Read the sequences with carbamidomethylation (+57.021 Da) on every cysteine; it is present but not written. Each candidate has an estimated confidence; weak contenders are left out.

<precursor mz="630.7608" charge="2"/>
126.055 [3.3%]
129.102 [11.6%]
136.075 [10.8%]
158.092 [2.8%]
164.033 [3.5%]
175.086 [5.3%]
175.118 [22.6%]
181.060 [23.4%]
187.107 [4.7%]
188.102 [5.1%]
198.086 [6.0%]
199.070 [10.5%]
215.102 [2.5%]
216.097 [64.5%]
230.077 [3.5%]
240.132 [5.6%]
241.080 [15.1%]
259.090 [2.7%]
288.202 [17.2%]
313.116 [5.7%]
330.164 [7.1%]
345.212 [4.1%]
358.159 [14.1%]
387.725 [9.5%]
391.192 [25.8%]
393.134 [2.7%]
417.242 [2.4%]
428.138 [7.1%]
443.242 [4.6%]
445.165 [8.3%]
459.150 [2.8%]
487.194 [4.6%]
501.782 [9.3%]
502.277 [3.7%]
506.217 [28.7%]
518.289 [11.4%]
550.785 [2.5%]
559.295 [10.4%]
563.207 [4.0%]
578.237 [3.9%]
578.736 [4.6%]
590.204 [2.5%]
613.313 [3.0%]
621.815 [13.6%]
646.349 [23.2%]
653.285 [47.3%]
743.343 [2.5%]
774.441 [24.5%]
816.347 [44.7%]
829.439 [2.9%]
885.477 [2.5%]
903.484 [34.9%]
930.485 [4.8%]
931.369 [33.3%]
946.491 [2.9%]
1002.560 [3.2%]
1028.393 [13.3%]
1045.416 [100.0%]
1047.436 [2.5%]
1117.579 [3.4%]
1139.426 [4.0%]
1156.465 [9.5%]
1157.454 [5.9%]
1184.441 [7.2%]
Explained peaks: 175.118 y1, 391.192 y3, 506.217 y4, 653.285 y5, 816.347 y6, 931.369 y7, 1045.416 y8, 216.097 b2, 445.165 b4, 158.092 y1-NH3, 1028.393 y8-NH3, 578.237 y9-H2O^2, 198.086 b2-H2O, 199.070 b2-NH3, 313.116 b3-NH3, 428.138 b4-NH3, 188.102 a2, 230.077 internal ND, 136.075 imm. Y, 578.736 y9-H2O^2 iso1
Proposed peptide: SQNDYFDSER
Match probability: 99%
Alternatives: none in contention
Chemical formula: C52H73N15O22; Calculated mass: 1259.5055 Da; Precursor error: +1.3 ppm; Share of listed intensity explained: 57%; Backbone bonds with an ion: 7 of 9; Stretches of unproven order: S1-Q2, S8-E9

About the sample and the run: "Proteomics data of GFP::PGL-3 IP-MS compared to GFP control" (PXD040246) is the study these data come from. Biological source: Caenorhabditis elegans. Sample conditions: material: embryos; treatment: heat stress (26 °C); extract: GFP-Trap immunoprecipitation. The proteins underwent trypsin digestion. Recorded with HCD fragmentation (instrument: Orbitrap Exploris 480).